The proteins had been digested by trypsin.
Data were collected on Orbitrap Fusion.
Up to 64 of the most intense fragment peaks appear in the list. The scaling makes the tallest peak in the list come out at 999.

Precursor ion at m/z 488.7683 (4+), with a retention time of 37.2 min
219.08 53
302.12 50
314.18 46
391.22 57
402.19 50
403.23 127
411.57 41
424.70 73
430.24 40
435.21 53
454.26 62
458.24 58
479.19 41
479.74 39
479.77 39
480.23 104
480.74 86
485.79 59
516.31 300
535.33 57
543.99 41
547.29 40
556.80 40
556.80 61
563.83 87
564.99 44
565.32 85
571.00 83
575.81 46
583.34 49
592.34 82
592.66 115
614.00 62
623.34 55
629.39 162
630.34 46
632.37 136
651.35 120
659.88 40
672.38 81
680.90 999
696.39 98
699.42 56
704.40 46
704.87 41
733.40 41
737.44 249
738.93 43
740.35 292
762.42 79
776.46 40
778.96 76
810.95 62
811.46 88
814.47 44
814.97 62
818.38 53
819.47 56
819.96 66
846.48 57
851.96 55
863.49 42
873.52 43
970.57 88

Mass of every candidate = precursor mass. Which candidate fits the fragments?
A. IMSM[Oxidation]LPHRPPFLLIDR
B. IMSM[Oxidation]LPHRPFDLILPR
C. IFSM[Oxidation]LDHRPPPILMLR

Option A. Matched b and y ions: 14 for A, 10 for B and 0 for C.

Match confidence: 85%
Could also be: IM[Oxidation]SMLPHRPPFLLIDR - 15%
Fragment annotation for the first candidate: MS internal at 219.08; PHR internal at 391.22; y3 at 403.23; y11+++ at 454.26; b4 at 479.19; y8++ at 485.79; y4 at 516.31; y9++ at 563.83; y5 at 629.39; y10++ at 632.37; y11-NH3++ at 672.38; y11++ at 680.90; y12++ at 737.44; y6 at 776.46; y13-CH4SO++ at 778.96; y13++ at 810.95; y13++ isotope at 811.46; y7 at 873.52; y8 at 970.57